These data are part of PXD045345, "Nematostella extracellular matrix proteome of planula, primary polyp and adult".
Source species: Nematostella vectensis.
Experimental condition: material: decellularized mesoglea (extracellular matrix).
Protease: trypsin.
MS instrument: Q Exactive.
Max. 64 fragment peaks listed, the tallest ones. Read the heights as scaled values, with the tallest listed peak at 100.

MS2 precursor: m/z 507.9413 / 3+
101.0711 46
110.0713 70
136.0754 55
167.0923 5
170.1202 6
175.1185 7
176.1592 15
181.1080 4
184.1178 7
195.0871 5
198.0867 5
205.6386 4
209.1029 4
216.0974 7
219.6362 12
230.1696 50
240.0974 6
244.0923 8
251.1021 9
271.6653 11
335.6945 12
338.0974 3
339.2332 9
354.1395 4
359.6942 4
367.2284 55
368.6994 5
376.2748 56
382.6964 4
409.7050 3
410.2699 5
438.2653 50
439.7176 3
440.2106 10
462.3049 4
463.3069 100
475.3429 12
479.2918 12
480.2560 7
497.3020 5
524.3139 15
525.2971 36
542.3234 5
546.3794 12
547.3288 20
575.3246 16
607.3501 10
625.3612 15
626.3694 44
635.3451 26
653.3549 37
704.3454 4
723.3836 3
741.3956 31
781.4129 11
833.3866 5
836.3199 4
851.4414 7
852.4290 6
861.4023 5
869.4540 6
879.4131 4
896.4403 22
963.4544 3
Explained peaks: 376.2748 is y1; 463.3069 is y2; 626.3694 is y3; 741.3956 is y4; 869.4540 is y5; 367.2284 is b1; 184.1178 is b1(2+); 438.2653 is b2; 219.6362 is b2(2+); 525.2971 is b3; 653.3549 is b4; 781.4129 is b5; 896.4403 is b6; 723.3836 is y4-18; 851.4414 is y5-18; 852.4290 is y5-17; 635.3451 is b4-18; 382.6964 is b5-17(2+); 879.4131 is b6-17; 439.7176 is b6-18(2+); 440.2106 is b6-17(2+); 339.2332 is a1; 410.2699 is a2; 497.3020 is a3; 625.3612 is a4; 198.0867 is int. SQ-18; 216.0974 is int. SQ; 244.0923 is int. QD; 251.1021 is int. YS; 101.0711 is Q immonium; 110.0713 is H immonium; 136.0754 is Y immonium; 230.1696 is tag ion
Peptide: [TMT6plex]-HASQQDYSK[TMT6plex]
ID confidence: 0.99
Modifications: a TMT 6/10/11-plex tag on the N-terminus and a TMT 6/10/11-plex tag on K9
Error: +2.1 ppm
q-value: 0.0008
Protein match: SH3 domain-containing protein (NEMVEDRAFT_v1g79346, A7RF47)
Protein positions: 108-116
Organism: Nematostella vectensis
Neutral mass: 1520.802 Da
Residues whose order the peaks leave open: none